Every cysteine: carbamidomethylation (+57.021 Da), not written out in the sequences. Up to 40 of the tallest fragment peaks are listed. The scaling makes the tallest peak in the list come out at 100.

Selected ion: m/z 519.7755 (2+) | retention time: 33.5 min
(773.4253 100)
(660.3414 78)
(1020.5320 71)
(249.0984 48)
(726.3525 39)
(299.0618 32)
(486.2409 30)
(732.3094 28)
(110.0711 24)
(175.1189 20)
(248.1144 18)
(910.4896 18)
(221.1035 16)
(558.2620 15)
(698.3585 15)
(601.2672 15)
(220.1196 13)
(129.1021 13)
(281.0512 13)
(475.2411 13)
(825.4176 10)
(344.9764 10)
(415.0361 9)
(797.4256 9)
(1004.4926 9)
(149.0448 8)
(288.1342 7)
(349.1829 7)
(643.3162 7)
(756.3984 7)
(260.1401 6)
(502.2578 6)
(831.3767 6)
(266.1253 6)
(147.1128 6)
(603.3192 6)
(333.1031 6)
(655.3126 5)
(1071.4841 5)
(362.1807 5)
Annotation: 773.4253 y7, 660.3414 y6, 249.0984 b2-NH3, 110.0711 Imm-H, 175.1189 y1, 248.1144 b2-H2O, 910.4896 y8, 643.3162 y6-NH3, 756.3984 y7-NH3, 266.1253 b2, 603.3192 y5, 362.1807 b3-NH3
Candidate: QHLGNNTVR
Match confidence: high
Modifications: none | Bond coverage: 5 of 8 | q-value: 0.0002 | Order not shown by the fragments: N5-V8

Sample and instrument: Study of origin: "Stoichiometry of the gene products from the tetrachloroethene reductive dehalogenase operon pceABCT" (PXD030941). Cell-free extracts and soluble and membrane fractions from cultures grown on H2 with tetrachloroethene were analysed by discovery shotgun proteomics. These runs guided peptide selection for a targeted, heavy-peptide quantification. The proteins were cleaved with trypsin. Instrument used: Orbitrap Exploris 480.